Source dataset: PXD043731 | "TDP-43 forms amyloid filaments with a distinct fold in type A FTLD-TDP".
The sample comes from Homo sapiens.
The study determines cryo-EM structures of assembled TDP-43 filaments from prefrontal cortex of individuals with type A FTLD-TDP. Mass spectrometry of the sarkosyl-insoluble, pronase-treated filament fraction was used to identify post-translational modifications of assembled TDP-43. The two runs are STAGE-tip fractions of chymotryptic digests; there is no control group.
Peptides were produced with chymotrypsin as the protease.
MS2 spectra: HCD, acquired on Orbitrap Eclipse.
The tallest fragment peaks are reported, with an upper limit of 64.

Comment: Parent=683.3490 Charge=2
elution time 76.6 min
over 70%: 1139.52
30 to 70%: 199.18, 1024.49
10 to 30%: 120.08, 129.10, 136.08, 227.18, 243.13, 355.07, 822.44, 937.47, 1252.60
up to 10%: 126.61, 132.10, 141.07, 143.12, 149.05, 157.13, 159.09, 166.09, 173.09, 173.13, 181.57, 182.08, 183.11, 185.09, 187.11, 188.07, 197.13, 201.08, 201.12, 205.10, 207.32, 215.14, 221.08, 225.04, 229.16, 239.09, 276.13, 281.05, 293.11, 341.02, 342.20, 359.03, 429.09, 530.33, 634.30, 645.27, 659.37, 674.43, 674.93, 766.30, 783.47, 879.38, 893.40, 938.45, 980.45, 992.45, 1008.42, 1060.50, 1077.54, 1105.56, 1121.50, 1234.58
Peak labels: y1+ (132.10), y4+ (530.33), y5+ (659.37), y6+ (822.44), y7+ (937.47), y8+ (1024.49), y9+ (1139.52), y10+ (1252.60), b2+ (227.18), b3+ (342.20), b8+ (992.45), b9+ (1105.56), b10+ (1234.58), y2-H2O+ (243.13), y9-H2O+ (1121.50), a2+ (199.18), internal YE (293.11), Imm-Y (136.08)
Leading candidate: LLDSDYERIEL (99%)
Modifications: none | Calculated monoisotopic mass: 1364.6824 Da | Backbone bonds with an ion: 10 of 10 | From protein: Myotubularin-related protein 5 (SBF1, O95248) | Species: Homo sapiens | Observed mass: 1364.683 Da | Order not shown by the fragments: none